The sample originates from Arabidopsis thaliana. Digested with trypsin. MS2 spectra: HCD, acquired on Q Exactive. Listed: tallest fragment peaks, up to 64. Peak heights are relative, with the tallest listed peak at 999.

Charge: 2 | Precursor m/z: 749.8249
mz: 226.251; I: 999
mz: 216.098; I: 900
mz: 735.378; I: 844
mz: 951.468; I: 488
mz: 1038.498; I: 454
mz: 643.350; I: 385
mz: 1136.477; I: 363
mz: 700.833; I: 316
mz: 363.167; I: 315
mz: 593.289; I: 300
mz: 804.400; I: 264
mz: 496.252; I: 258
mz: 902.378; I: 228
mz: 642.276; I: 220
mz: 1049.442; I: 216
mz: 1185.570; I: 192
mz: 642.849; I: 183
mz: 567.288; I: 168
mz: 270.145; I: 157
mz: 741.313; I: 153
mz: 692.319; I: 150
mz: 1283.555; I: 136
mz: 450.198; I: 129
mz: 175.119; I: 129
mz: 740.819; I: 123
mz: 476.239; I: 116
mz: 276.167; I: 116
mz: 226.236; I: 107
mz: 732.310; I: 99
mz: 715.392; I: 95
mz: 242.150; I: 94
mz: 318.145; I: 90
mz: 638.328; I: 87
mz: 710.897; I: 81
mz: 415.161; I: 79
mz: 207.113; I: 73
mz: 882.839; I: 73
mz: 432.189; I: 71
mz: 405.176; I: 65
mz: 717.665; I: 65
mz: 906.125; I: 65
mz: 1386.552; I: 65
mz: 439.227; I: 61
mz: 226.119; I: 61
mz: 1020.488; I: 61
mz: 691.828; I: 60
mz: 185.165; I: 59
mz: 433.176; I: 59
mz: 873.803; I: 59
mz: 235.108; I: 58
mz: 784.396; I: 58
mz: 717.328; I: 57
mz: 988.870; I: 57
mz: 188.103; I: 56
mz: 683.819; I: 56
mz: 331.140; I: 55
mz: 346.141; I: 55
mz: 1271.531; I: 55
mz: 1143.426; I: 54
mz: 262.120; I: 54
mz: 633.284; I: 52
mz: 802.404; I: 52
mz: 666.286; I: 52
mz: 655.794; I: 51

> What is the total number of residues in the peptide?
The peptide is 13 residues long.

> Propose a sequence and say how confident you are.
TNFSFS(+79.97)PAAGYTR (0.99)

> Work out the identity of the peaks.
{"y1": 175.119, "a2": 188.103, "FS-28 internal": 207.113, "b2": 216.098, "FS internal": 235.108, "NF internal": 262.120, "y2": 276.167, "b3-17": 346.141, "b3": 363.167, "b4-18": 432.189, "b4-17": 433.176, "y3": 439.227, "b4": 450.198, "y9-98(2+)": 476.239, "y4": 496.252, "y5": 567.288, "y11-98(2+)": 593.289, "y6": 638.328, "y11(2+)": 642.276, "b6-98": 666.286, "precursor-98(2+)": 700.833, "y7": 735.378, "precursor-18(2+)": 740.819, "precursor-17(2+)": 741.313, "y8-98": 804.400, "y8": 902.378, "y9-98": 951.468, "y10-98": 1038.498, "y9": 1049.442, "y10": 1136.477, "y11-98": 1185.570, "y11": 1283.555}